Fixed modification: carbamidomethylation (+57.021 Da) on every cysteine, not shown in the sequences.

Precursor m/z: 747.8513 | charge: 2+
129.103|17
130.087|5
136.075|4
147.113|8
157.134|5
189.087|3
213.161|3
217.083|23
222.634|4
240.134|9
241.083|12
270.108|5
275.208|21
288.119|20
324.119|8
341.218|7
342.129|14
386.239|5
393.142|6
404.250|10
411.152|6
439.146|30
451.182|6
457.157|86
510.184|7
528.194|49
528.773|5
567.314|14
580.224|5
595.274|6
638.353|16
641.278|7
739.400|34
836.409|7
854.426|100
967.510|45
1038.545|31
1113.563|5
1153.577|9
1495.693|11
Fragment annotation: 147.11 = y1, 275.21 = y2, 404.25 = y3, 567.31 = y4, 638.35 = y5, 739.40 = y6, 854.43 = y7, 967.51 = y8, 1038.55 = y9, 1153.58 = y10, 241.08 = b2, 342.13 = b3, 457.16 = b4, 528.19 = b5, 641.28 = b6, 129.10 = y1-H2O, 130.09 = y1-NH3, 386.24 = y3-H2O, 836.41 = y7-H2O, 324.12 = b3-H2O, 439.15 = b4-H2O, 510.18 = b5-H2O, 189.09 = internal TD-CO, 217.08 = internal TD, 270.11 = internal TDA-H2O, 288.12 = internal TDA, 451.18 = internal DTAY, 136.08 = immonium Y
Possible sequences: {"(pyro)-QETDAIDTAYEKK": "99%"}
Mods: cyclisation to pyroglutamate on the N-terminus | Theoretical neutral mass: 1493.6886 Da | Bonds covered: 11 of 12 | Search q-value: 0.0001 | Precursor neutral mass: 1493.688 Da | Residues whose order the peaks leave open: Q1-E2

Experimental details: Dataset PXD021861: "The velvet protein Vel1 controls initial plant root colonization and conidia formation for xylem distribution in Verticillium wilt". Sampled organism(s): Verticillium dahliae JR2. Mycelium grown 72 h in potato dextrose medium; lysate GFP-Trap pull-down, glycine elution, chloroform-methanol precipitation, RapiGest, trypsin digestion, StageTip cleanup; nanoLC on PepMap C18 50 cm column, Q Exactive HF, HCD, label-free quantification. Proteins were digested with trypsin. MS used: Q Exactive HF. Processing: isotope clusters collapsed and converted to charge 1; other peaks left as measured.